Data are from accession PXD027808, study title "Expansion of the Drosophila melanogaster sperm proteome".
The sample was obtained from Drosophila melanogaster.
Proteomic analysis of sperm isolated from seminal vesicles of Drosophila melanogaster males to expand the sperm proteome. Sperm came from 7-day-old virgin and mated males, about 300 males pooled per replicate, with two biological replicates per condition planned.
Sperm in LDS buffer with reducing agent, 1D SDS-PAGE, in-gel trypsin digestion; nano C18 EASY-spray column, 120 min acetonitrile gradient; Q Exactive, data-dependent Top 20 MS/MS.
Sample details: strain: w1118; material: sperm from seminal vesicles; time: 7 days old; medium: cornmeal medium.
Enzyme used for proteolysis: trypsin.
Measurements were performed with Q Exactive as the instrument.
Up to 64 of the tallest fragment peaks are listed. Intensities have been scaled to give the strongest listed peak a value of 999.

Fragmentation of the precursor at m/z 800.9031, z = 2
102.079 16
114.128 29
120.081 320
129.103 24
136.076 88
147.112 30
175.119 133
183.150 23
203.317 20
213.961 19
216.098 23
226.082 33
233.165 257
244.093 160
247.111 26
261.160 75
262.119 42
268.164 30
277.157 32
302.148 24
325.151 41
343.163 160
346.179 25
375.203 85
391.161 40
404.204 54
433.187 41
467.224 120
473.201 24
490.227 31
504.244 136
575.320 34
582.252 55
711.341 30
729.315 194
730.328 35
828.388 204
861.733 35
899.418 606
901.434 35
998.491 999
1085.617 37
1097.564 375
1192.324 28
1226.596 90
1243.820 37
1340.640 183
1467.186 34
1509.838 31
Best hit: LFNEVVAVFDYER [secure]
Chemical formula: C75H109N17O22 | Calculated monoisotopic mass: 1599.7933 Da | Mass error: -1.0 ppm | Intensity explained: 86% | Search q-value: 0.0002 | Protein match: AT05261p (CG31652, Q58CJ1)
Fragment matches:
y1: 175.119
y3: 467.224
y4: 582.252
y5: 729.315
y6: 828.388
y7: 899.418
y8: 998.491
y9: 1097.564
y10: 1226.596
y11: 1340.640
b2: 261.160
b3: 375.203
b4: 504.244
a2: 233.165
int(NE-CO): 216.098
int(NE-H2O): 226.082
int(NE): 244.093
int(FN): 262.119
int(NEV-H2O): 325.151
int(NEV): 343.163
int(FNE): 391.161
int(FNEV): 490.227
imm F: 120.081
imm Y: 136.076